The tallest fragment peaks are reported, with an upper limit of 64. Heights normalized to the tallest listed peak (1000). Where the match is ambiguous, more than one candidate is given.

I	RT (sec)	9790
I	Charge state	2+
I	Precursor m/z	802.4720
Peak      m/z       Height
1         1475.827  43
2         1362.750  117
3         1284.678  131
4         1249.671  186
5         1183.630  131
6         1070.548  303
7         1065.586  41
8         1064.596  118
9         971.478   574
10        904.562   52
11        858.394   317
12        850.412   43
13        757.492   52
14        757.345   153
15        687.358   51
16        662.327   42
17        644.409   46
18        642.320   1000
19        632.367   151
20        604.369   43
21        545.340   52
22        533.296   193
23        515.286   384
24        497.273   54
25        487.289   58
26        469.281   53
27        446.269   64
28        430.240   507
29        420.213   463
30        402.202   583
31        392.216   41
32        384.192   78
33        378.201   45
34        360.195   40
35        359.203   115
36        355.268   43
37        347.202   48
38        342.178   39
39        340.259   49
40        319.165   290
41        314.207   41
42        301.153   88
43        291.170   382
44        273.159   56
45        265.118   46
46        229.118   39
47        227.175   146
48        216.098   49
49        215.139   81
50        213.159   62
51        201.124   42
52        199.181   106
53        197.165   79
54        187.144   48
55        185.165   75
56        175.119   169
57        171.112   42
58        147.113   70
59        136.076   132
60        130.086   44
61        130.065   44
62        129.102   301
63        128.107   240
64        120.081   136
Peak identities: 175.119 -> y1, 347.202 -> y3, 446.269 -> y4, 545.340 -> y5, 644.409 -> y6, 757.492 -> y7, 904.562 -> y8, 1064.596 -> y9, 1249.671 -> y11, 1362.750 -> y12, 1475.827 -> y13, 355.268 -> b3, 120.081 -> imm F
Leading candidate: KLLGQC[Carbamidomethyl]FLVVVATR - 90%
Explained intensity: 12%
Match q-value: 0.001
Cleavage: one end was not made by the enzyme

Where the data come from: The biological source of the sample is Taeniopygia guttata. Conditions of this sample: run type: fraction series; extract: RIPA buffer protein extract, SDS-PAGE in-gel tryptic digest. Cleavage enzyme: trypsin. MS instrument: Q Exactive | fragmentation: HCD.